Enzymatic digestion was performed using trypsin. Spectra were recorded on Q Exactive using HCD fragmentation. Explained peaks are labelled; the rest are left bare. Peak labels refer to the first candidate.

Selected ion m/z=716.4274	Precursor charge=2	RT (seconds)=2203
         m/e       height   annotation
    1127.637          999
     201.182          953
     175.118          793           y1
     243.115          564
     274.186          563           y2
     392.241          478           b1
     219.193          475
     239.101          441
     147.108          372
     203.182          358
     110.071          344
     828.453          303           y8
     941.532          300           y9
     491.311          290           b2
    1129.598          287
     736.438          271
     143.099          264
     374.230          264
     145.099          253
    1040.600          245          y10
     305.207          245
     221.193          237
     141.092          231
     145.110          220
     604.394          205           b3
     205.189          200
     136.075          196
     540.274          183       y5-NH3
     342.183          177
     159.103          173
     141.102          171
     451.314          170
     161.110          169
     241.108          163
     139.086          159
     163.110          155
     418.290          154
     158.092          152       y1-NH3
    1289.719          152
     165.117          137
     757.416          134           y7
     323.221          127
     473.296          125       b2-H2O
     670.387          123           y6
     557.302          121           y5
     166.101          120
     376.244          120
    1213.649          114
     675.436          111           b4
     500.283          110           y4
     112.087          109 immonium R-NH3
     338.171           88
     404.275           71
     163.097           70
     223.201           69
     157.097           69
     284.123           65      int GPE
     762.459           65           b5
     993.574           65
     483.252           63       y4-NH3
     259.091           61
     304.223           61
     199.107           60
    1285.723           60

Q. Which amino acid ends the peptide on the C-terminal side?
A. It is arginine (R).

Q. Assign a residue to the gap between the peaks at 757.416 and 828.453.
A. Here the gap is 71.037, a match for alanine (A) with its residue mass of 71.037.

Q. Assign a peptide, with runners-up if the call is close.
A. (itraq8)-SVIASLGPEVR 99%

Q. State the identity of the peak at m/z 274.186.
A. The m/z 274.186 peak is y2, meaning the last 2 residues (VR), charge 1+.

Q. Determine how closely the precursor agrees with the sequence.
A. Error +0.2 ppm vs. calculated m/z 716.4273.